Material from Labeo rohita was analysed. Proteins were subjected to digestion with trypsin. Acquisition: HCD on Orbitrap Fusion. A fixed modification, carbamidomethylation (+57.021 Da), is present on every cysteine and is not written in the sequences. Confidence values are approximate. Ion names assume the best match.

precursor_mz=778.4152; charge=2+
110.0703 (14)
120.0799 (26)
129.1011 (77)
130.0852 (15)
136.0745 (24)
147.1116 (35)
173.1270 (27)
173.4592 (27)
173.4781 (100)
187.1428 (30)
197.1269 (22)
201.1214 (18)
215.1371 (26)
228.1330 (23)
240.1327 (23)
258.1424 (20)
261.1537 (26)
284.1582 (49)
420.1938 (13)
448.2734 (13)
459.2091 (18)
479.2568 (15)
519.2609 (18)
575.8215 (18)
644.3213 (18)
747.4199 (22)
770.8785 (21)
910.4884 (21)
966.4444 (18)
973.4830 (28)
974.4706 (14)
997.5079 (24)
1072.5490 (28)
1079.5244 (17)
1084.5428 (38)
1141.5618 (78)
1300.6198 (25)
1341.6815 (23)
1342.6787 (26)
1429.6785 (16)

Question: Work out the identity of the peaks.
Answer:
ion	m/z
y1	147.1116
y4	448.2734
y7	747.4199
y8	910.4884
y9	997.5079
y10	1084.5428
y11	1141.5618
y13	1341.6815
b2	215.1371
y1-H2O	129.1011
y1-NH3	130.0852
b2-H2O	197.1269
b3-H2O	284.1582
a2	187.1428
int. SLG-H2O	240.1327
int. SLG	258.1424
imm Y	136.0745
y13 isotope	1342.6787

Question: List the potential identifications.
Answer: ITSLGSSYGELSTLK (high, 99%)